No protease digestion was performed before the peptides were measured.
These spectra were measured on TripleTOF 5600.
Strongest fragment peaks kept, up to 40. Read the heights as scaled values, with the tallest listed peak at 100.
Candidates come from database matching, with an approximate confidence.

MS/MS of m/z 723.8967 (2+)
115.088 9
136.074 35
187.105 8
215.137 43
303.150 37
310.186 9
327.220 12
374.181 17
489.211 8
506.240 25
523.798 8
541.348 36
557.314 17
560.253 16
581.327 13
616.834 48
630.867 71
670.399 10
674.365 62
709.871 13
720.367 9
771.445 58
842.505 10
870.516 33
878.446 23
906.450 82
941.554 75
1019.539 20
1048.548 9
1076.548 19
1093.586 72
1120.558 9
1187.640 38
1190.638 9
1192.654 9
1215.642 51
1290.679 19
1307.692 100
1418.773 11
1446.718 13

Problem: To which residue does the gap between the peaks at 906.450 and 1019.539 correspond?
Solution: Gap of 113.089 observed, consistent with residue mass 113.084 for leucine or isoleucine (L/I).

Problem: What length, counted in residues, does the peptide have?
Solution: Length: 13 residues.

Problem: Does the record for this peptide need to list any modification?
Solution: Nope.

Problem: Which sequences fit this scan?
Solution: GEYRAVTELGRPV
Estimated probability: 99%
Competing matches: -

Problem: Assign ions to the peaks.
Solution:
  136.074 imm Y
  215.137 y2
  327.220 int. RAV
  489.211 b4-NH3
  506.240 b4
  541.348 y5
  560.253 b5-NH3
  616.834 b11 2+
  630.867 y11 2+
  670.399 y6
  771.445 y7
  870.516 y8
  878.446 a8
  906.450 b8
  941.554 y9
  1019.539 b9
  1048.548 a10
  1076.548 b10
  1215.642 b11-NH3

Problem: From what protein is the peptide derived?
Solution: HLA class II histocompatibility antigen, DR beta 3 chain (HLA-DRB3, P79483), residues 74 to 86.

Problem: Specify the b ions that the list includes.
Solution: b4, b8, b9, b10 and b11.